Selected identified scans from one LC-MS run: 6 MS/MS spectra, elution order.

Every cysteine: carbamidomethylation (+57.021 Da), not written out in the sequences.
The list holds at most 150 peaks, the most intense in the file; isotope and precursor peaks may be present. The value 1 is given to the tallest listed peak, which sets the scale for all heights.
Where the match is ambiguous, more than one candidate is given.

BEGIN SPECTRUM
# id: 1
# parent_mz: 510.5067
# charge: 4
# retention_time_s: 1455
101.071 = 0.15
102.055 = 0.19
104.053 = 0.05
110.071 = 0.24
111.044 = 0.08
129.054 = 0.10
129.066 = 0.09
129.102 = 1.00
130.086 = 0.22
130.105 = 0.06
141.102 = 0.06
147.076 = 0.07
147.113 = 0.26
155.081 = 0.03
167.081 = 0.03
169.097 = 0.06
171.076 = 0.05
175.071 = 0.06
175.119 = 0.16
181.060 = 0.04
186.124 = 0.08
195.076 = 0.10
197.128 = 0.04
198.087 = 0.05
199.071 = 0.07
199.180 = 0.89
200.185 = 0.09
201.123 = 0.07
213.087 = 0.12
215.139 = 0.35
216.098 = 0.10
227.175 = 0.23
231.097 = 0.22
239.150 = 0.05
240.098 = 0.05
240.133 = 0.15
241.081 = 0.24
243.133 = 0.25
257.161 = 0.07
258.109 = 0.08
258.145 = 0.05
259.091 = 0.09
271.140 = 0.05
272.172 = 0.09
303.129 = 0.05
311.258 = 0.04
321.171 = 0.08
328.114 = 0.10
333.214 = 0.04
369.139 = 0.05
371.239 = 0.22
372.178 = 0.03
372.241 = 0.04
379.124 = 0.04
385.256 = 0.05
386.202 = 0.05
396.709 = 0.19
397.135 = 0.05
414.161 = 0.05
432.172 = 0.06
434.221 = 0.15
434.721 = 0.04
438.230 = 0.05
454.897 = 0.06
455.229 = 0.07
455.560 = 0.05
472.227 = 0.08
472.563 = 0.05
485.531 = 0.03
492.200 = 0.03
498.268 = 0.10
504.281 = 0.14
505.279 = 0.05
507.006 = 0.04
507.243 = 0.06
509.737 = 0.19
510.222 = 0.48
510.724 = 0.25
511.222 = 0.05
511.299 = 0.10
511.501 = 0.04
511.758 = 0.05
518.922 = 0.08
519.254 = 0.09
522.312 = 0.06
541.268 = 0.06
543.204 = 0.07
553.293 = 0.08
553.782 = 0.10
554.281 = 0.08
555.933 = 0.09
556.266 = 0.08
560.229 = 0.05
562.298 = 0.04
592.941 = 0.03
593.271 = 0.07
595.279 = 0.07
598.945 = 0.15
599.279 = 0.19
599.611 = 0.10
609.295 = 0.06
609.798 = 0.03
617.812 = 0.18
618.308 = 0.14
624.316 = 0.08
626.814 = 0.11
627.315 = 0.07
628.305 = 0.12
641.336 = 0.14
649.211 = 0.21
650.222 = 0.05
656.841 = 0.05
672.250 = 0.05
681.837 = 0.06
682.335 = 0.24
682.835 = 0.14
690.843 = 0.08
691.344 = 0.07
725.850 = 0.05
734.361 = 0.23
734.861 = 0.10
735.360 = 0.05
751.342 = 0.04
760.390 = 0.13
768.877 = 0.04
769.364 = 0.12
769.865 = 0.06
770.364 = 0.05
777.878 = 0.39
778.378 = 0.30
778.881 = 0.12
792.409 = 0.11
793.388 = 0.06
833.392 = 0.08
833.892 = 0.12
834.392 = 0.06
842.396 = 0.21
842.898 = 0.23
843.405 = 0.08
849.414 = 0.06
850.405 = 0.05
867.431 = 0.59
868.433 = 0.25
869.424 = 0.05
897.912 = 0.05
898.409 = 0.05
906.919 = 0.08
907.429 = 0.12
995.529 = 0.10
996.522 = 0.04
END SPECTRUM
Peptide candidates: {"ILEESSQEQKPEHGNSVK": 0.99}
Bond coverage: 13 of 17
Interpreted peaks: 101.071: Q immonium | 102.055: E immonium | 110.071: H immonium | 129.102: y1-H2O | 130.086: y1-NH3 | 130.105: y1-H2O iso1 | 147.076: internal SS-CO | 147.113: y1 | 175.071: internal SS | 198.087: internal SQ-H2O | 199.180: a2 | 200.185: a2 iso1 | 215.139: internal LE-CO | 216.098: internal SQ | 227.175: b2 | 231.097: internal EE-CO | 240.098: internal QE-H2O | 241.081: internal EE-H2O | 243.133: internal LE | 257.161: internal QK | 258.109: internal QE | 259.091: internal EE | 303.129: internal SSQ | 321.171: y6 2+ | 333.214: y3 | 372.178: internal LEE | 386.202: internal EQK | 432.172: internal ESSQ | 434.221: y8 2+ | 434.721: y8 2+ iso1 | 498.268: y9 2+ | 504.281: y5 | 518.922: y14 3+ | 519.254: y14 3+ iso1 | 553.293: y10-H2O 2+ | 553.782: y10-NH3 2+ | 554.281: y10-NH3 2+ iso1 | 562.298: y10 2+ | 617.812: y11-H2O 2+ | 618.308: y11-H2O 2+ iso1 | 624.316: y6-NH3 | 626.814: y11 2+ | 627.315: y11 2+ iso1 | 641.336: y6 | 681.837: y12-H2O 2+ | 682.335: y12-NH3 2+ | 682.835: y12-NH3 2+ iso1 | 690.843: y12 2+ | 691.344: y12 2+ iso1 | 725.850: y13-NH3 2+ | 734.361: y13 2+ | 734.861: y13 2+ iso1 | 735.360: y13 2+ iso2 | 768.877: y14-H2O 2+ | 769.364: b7-H2O | 770.364: b7-H2O iso1 | 777.878: y14 2+ | 778.378: y14 2+ iso1 | 778.881: y14 2+ iso2 | 833.392: y15-H2O 2+ | 833.892: y15-NH3 2+ | 834.392: y15-NH3 2+ iso1 | 842.396: y15 2+ | 842.898: y15 2+ iso1 | 843.405: y15 2+ iso2 | 849.414: y8-H2O | 850.405: y8-NH3 | 867.431: y8 | 868.433: y8 iso1 | 897.912: y16-H2O 2+ | 898.409: y16-H2O 2+ iso1 | 906.919: y16 2+ | 907.429: y16 2+ iso1 | 995.529: y9

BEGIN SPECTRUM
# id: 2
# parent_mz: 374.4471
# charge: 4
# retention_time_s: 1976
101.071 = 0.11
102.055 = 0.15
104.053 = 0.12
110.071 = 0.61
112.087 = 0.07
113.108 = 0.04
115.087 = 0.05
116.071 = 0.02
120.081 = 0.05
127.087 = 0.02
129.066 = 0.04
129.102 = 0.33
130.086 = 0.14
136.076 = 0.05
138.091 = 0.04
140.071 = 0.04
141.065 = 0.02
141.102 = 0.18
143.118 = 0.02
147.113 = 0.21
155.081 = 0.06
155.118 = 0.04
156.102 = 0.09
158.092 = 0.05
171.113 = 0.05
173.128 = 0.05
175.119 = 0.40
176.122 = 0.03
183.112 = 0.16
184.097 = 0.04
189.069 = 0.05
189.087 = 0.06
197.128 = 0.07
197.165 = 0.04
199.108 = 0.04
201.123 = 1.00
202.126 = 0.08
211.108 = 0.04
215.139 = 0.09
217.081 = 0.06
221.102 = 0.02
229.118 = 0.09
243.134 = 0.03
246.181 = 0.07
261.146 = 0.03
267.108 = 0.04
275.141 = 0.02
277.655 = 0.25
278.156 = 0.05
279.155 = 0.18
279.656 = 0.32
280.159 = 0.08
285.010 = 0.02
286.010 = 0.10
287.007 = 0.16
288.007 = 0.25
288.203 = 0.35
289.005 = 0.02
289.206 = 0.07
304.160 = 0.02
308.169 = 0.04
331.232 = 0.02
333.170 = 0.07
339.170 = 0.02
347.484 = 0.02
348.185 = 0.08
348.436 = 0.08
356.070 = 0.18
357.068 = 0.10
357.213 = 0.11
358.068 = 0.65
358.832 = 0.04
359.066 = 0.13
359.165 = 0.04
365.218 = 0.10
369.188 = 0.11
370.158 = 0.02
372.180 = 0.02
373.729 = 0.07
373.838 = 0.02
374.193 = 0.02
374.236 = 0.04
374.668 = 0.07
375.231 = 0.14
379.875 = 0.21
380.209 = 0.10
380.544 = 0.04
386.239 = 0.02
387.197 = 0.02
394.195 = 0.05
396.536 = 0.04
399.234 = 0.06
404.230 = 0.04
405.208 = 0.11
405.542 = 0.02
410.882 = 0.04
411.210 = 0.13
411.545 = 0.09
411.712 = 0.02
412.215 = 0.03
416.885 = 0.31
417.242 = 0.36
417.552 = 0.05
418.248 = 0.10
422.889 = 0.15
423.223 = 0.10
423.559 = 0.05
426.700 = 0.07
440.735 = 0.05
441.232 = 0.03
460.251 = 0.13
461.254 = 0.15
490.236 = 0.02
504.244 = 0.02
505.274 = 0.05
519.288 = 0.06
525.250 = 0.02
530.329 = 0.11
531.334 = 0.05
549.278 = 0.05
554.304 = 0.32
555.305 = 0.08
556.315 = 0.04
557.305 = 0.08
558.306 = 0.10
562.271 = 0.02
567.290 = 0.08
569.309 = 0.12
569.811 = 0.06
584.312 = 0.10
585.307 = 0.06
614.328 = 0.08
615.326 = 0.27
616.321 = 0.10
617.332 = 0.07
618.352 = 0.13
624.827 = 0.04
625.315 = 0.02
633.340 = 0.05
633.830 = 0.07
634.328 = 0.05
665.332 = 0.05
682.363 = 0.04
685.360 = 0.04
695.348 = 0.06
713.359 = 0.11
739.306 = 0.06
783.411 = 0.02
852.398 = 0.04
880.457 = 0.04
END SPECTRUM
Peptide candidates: {"DLETRPTQHELR": 0.99}
Bond coverage: 9 of 11
Interpreted peaks: 101.071: Q immonium | 102.055: E immonium | 110.071: H immonium | 112.087: R-NH3 immonium | 158.092: y1-NH3 | 175.119: y1 | 176.122: y1 iso1 | 201.123: a2 | 202.126: a2 iso1 | 211.108: b2-H2O | 229.118: b2 | 277.655: y4 2+ | 278.156: y4 2+ iso1 | 288.203: y2 | 289.206: y2 iso1 | 333.170: y5-NH3 2+ | 369.188: internal ETR-H2O | 379.875: y9 3+ | 380.209: y9 3+ iso1 | 380.544: y9 3+ iso2 | 387.197: internal ETR | 399.234: y3-H2O | 417.242: y3 | 418.248: y3 iso1 | 422.889: y10 3+ | 423.223: y10 3+ iso1 | 423.559: y10 3+ iso2 | 440.735: y7 2+ | 554.304: y4 | 555.305: y4 iso1 | 569.309: y9 2+ | 569.811: y9 2+ iso1 | 624.827: y10-H2O 2+ | 625.315: y10-NH3 2+ | 633.830: y10 2+ | 634.328: y10 2+ iso1 | 665.332: y5-NH3 | 682.363: y5 | 783.411: y6 | 880.457: y7

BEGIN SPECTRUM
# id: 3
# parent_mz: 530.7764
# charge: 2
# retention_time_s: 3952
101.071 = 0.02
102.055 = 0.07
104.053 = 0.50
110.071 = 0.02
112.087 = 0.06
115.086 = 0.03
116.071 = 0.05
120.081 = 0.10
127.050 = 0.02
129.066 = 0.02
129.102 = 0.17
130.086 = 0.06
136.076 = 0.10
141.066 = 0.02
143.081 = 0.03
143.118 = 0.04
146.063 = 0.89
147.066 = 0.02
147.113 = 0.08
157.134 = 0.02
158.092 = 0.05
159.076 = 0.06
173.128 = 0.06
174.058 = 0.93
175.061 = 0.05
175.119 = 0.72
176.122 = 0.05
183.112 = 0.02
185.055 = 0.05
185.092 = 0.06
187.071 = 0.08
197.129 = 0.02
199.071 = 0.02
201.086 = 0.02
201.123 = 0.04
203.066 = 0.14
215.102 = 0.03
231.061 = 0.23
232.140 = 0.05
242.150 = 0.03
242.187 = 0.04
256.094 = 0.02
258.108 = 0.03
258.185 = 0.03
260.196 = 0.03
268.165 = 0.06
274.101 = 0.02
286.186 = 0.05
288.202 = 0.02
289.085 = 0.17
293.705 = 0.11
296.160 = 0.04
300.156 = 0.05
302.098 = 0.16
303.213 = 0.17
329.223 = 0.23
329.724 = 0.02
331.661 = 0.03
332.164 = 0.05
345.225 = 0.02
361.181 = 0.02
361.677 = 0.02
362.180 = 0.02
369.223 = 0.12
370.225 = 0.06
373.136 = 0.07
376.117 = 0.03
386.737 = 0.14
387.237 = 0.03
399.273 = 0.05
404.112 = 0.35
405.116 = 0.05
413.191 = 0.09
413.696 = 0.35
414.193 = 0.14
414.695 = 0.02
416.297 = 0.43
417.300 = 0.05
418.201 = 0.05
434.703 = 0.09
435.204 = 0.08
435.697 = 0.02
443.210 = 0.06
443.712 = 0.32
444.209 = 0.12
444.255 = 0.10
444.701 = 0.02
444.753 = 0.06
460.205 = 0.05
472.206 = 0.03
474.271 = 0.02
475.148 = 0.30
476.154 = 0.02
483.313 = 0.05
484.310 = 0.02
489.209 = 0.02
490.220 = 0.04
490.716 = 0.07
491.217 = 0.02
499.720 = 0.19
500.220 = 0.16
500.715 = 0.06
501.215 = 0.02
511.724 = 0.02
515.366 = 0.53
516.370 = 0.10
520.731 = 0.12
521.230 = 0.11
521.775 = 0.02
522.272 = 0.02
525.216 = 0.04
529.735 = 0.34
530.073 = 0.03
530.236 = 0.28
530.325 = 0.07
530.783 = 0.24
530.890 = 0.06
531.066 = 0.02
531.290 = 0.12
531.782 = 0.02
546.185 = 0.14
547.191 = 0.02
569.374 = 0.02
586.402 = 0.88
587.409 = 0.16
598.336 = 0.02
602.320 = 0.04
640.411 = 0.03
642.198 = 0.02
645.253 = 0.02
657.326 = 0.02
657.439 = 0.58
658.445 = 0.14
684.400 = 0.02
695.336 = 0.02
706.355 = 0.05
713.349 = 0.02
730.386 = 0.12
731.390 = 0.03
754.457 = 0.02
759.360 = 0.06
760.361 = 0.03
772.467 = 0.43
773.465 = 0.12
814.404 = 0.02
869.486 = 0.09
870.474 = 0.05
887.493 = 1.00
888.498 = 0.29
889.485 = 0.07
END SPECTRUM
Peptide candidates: {"[Acetyl]-MDDAAVLKR": 0.99}
Bond coverage: 8 of 8
Interpreted peaks: 104.053: M immonium | 112.087: R-NH3 immonium | 115.086: internal AA-CO | 143.081: internal AA | 146.063: a1 | 147.066: a1 iso1 | 158.092: y1-NH3 | 159.076: internal DA-CO | 174.058: b1 | 175.061: b1 iso1 | 175.119: y1 | 176.122: y1 iso1 | 187.071: internal DA | 203.066: internal DD-CO | 231.061: internal DD | 242.150: internal AAV | 242.187: internal LK | 258.108: internal DAA | 258.185: y4 2+ | 286.186: y2-NH3 | 289.085: b2 | 293.705: y5 2+ | 302.098: internal DDA | 303.213: y2 | 329.223: y6 2+ | 329.724: y6 2+ iso1 | 373.136: internal DDAA | 376.117: a3 | 386.737: y7 2+ | 387.237: y7 2+ iso1 | 399.273: y3-NH3 | 404.112: b3 | 405.116: b3 iso1 | 416.297: y3 | 417.300: y3 iso1 | 444.255: y8 2+ | 444.753: y8 2+ iso1 | 475.148: b4 | 476.154: b4 iso1 | 515.366: y4 | 516.370: y4 iso1 | 521.775: prec-H2O 2+ | 522.272: prec-H2O 2+ iso1 | 546.185: b5 | 547.191: b5 iso1 | 569.374: y5-NH3 | 586.402: y5 | 587.409: y5 iso1 | 640.411: y6-NH3 | 645.253: b6 | 657.439: y6 | 658.445: y6 iso1 | 754.457: y7-H2O | 772.467: y7 | 773.465: y7 iso1 | 869.486: y8-H2O | 870.474: y8-NH3 | 887.493: y8 | 888.498: y8 iso1

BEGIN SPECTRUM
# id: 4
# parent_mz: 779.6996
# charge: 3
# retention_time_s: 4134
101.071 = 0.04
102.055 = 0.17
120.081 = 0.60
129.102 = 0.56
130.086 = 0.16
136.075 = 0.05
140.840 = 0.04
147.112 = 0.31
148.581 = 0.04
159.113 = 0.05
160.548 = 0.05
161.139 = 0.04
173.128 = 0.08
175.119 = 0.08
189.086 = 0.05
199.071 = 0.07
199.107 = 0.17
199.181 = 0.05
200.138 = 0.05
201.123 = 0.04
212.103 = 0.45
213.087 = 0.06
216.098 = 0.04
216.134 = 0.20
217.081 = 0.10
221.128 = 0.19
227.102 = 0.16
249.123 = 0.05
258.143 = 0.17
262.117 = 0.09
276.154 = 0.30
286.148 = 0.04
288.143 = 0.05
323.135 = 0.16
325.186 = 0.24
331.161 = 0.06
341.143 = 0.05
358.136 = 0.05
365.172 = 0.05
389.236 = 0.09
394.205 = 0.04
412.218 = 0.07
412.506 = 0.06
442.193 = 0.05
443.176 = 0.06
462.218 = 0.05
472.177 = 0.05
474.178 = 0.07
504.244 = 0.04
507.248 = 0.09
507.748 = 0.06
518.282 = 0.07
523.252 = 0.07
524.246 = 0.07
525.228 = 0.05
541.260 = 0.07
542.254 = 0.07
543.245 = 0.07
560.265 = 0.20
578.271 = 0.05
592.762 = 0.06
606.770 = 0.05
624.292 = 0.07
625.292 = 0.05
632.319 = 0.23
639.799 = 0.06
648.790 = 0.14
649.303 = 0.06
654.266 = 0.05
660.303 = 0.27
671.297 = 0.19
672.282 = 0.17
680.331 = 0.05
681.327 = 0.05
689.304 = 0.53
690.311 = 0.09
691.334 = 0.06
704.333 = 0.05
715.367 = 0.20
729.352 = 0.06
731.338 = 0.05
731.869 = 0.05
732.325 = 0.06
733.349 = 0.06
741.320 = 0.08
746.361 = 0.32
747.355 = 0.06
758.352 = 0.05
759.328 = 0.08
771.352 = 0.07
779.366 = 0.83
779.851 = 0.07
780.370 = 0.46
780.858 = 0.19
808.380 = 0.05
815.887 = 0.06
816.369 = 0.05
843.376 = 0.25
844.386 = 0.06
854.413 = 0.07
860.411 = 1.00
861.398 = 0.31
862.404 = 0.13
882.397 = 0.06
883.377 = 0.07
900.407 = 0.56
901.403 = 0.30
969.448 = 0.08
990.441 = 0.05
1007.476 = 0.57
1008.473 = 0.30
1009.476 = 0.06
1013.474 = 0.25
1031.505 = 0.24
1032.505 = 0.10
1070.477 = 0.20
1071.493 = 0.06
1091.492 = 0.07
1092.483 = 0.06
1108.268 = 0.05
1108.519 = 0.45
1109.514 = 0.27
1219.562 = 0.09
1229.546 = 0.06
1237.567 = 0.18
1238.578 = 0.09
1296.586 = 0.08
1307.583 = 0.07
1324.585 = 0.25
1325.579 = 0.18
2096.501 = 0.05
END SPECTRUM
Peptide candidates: {"SKDTQEPNLSETFNNNEIEK": 0.99}
Bond coverage: 16 of 19
Interpreted peaks: 101.071: Q immonium | 102.055: E immonium | 120.081: F immonium | 129.102: y1-H2O | 130.086: y1-NH3 | 147.112: y1 | 173.128: internal LS-CO | 189.086: internal DT-CO | 199.071: internal DT-H2O | 199.107: b2-NH3 | 201.123: internal LS | 212.103: internal PN | 216.134: b2 | 217.081: internal DT | 221.128: internal TF-CO | 227.102: internal EP | 249.123: internal TF | 258.143: y2-H2O | 262.117: internal FN | 276.154: y2 | 323.135: internal EPN-H2O | 325.186: internal PNL | 331.161: b3 | 341.143: internal EPN | 358.136: internal NNE | 365.172: y6-NH3 2+ | 389.236: y3 | 412.218: internal PNLS | 442.193: b8-NH3 2+ | 472.177: internal NNNE | 474.178: internal DTQE | 504.244: y8 2+ | 507.248: b9 2+ | 507.748: b9 2+ iso1 | 518.282: y4 | 541.260: internal PNLSE | 542.254: b5-H2O | 543.245: b5-NH3 | 560.265: b5 | 606.770: b11-NH3 2+ | 632.319: y5 | 671.297: b6-H2O | 672.282: b6-NH3 | 689.304: b6 | 690.311: b6 iso1 | 729.352: y6-NH3 | 746.361: y6 | 815.887: y14-H2O 2+ | 816.369: y14-NH3 2+ | 843.376: y7-NH3 | 844.386: y7-NH3 iso1 | 860.411: y7 | 882.397: b8-H2O | 883.377: b8-NH3 | 900.407: b8 | 901.403: b8 iso1 | 990.441: y8-NH3 | 1007.476: y8 | 1008.473: y8 iso1 | 1009.476: y8 iso2 | 1013.474: b9 | 1091.492: y9-NH3 | 1108.519: y9 | 1109.514: y9 iso1 | 1219.562: y10-H2O | 1229.546: b11 | 1237.567: y10 | 1238.578: y10 iso1 | 1307.583: y11-NH3 | 1324.585: y11 | 1325.579: y11 iso1

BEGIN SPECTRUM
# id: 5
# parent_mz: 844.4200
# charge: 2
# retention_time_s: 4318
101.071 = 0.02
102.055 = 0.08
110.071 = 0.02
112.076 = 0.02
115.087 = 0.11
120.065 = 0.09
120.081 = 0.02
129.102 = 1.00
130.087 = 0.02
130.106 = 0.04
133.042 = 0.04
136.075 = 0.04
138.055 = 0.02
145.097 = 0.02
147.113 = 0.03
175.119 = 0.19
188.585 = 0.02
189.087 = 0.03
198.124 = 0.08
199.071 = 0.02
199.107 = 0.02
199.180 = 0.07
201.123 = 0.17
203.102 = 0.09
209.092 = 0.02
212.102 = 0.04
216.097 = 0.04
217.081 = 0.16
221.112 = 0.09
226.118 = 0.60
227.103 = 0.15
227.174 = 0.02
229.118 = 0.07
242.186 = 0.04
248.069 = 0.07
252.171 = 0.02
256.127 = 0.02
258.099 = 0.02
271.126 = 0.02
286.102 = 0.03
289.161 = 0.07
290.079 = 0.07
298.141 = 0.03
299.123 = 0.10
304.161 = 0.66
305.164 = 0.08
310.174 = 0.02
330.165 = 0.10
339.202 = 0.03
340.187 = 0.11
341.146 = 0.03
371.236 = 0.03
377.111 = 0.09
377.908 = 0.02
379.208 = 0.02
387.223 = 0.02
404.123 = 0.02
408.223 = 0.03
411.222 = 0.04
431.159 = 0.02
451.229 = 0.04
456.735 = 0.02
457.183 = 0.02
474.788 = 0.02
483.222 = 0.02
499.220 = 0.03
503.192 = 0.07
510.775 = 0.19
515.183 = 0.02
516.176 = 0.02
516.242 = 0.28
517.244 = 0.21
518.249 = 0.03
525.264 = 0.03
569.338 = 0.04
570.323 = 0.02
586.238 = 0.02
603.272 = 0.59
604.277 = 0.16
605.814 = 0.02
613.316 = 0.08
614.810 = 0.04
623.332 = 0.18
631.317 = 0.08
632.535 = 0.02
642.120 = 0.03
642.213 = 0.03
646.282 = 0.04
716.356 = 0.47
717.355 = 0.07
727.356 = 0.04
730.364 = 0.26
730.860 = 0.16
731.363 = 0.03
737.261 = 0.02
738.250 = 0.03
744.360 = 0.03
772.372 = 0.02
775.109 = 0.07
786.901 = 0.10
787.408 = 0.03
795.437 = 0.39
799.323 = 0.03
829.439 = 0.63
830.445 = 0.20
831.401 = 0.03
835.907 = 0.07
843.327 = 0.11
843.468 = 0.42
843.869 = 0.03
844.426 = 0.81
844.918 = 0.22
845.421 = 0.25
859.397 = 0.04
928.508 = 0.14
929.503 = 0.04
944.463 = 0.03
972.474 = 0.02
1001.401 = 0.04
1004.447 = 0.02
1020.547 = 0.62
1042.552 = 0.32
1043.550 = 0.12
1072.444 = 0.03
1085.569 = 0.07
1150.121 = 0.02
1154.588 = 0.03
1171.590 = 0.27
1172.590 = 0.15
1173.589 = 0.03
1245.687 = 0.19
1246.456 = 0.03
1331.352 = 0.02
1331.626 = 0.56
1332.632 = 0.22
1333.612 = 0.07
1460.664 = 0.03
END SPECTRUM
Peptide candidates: {"DLKCENVLLSPDER": 0.99}
Bond coverage: 12 of 13
Interpreted peaks: 102.055: E immonium | 133.042: C(cam) immonium | 175.119: y1 | 199.180: internal LL-CO | 201.123: a2 | 227.174: internal LL | 229.118: b2 | 242.186: internal LK | 290.079: internal CE | 304.161: y2 | 305.164: y2 iso1 | 339.202: b3-H2O | 340.187: b3-NH3 | 404.123: internal CEN | 499.220: y4-NH3 | 503.192: internal CENV | 516.242: y4 | 603.272: y5 | 604.277: y5 iso1 | 646.282: b5 | 716.356: y6 | 717.355: y6 iso1 | 730.364: y12 2+ | 730.860: y12 2+ iso1 | 731.363: y12 2+ iso2 | 786.901: y13 2+ | 787.408: y13 2+ iso1 | 829.439: y7 | 830.445: y7 iso1 | 831.401: a7 | 835.907: prec-NH3 2+ | 859.397: b7 | 928.508: y8 | 929.503: y8 iso1 | 972.474: b8 | 1042.552: y9 | 1043.550: y9 iso1 | 1085.569: b9 | 1154.588: b10-H2O | 1171.590: y10 | 1172.590: y10 iso1 | 1173.589: y10 iso2 | 1331.626: y11 | 1332.632: y11 iso1

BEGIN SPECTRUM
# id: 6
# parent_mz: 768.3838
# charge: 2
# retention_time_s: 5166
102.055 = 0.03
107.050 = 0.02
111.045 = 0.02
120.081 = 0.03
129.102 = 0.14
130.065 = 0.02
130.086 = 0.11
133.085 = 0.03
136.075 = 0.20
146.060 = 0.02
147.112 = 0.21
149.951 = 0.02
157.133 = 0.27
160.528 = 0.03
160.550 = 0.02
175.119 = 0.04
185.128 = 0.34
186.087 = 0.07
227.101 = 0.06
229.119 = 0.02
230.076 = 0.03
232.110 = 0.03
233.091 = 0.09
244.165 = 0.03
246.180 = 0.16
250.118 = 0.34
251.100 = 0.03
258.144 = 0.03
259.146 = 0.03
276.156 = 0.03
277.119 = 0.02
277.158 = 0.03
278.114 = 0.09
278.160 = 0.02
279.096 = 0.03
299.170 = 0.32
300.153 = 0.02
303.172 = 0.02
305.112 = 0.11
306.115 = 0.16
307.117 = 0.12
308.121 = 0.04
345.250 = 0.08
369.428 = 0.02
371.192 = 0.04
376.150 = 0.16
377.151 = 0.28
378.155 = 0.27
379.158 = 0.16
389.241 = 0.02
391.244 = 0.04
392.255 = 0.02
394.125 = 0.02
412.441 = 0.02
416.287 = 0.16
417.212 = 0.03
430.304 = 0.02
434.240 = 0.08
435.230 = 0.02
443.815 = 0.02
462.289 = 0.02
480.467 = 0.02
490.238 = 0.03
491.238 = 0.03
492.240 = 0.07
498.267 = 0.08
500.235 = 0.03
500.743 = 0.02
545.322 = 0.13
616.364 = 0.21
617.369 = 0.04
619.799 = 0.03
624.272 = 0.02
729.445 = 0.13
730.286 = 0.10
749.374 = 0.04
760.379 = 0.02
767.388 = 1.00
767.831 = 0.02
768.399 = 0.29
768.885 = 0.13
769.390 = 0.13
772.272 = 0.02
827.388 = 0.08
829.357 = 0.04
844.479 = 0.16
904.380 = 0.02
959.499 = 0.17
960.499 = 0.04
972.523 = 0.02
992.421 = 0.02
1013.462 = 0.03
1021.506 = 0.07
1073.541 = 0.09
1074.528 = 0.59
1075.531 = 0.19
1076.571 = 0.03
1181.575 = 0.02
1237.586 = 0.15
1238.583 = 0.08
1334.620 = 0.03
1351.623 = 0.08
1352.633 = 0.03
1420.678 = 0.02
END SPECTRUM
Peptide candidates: {"LANYN[Deamidated]DDLAEAVVK": 0.99}
Bond coverage: 12 of 13
Interpreted peaks: 102.055: E immonium | 129.102: y1-H2O | 130.086: y1-NH3 | 136.075: Y immonium | 147.112: y1 | 157.133: a2 | 185.128: b2 | 186.087: internal AN | 229.119: internal DL | 246.180: y2 | 250.118: internal NY-CO | 251.100: internal YN[Deamidated]-CO | 278.114: internal NY | 279.096: internal YN[Deamidated] | 299.170: b3 | 300.153: internal DLA | 345.250: y3 | 371.192: internal AEAV | 394.125: internal YN[Deamidated]D | 416.287: y4 | 545.322: y5 | 616.364: y6 | 617.369: y6 iso1 | 729.445: y7 | 844.479: y8 | 959.499: y9 | 960.499: y9 iso1 | 1074.528: y10 | 1075.531: y10 iso1 | 1237.586: y11 | 1238.583: y11 iso1 | 1334.620: y12-NH3 | 1351.623: y12 | 1352.633: y12 iso1

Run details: The sample material stems from Homo sapiens. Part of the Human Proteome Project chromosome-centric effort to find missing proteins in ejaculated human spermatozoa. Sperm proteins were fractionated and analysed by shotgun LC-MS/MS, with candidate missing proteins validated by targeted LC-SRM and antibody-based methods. Sample details: material: ejaculated spermatozoa. The digesting enzyme was trypsin. Precursors were fragmented using HCD.